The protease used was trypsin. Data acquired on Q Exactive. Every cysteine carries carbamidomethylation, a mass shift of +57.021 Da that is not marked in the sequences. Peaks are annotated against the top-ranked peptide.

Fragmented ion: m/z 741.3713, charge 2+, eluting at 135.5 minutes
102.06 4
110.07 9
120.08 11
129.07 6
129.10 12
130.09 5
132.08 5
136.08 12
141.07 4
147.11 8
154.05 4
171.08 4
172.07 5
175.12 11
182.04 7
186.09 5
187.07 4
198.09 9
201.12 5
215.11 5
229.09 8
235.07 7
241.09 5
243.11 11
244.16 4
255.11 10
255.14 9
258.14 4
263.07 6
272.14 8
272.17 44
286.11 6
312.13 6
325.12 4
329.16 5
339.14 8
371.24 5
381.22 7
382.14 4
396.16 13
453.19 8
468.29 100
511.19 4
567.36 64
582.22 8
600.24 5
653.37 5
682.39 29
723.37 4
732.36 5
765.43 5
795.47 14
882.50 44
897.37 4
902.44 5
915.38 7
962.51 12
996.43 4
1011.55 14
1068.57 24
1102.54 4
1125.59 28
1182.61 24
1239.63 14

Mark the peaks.
175.12,y1
272.17,y2
371.24,y3
468.29,y4
567.36,y5
682.39,y6
795.47,y7
882.50,y8
1011.55,y9
1068.57,y10
1125.59,y11
1182.61,y12
1239.63,y13
129.07,b2
186.09,b3
243.11,b4
600.24,b9
915.38,b12
255.14,y2-17
339.14,b6-18
396.16,b7-18
453.19,b8-18
582.22,b9-18
897.37,b12-18
996.43,b13-18
215.11,a4
732.36,prec-18^2
172.07,int(GGG)
187.07,int(GE)
201.12,int(SL)
229.09,int(GGGG)
102.06,immonium E

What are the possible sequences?
AGGGGGGGESLDVPVPR
Confidence in the match: 0.99

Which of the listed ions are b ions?
b2, b3, b4, b9 and b12.

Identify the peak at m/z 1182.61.
For m/z 1182.61, the assignment is y12: the last 12 residues (GGGESLDVPVPR), charge 1+.

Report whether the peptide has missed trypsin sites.
The peptide contains none.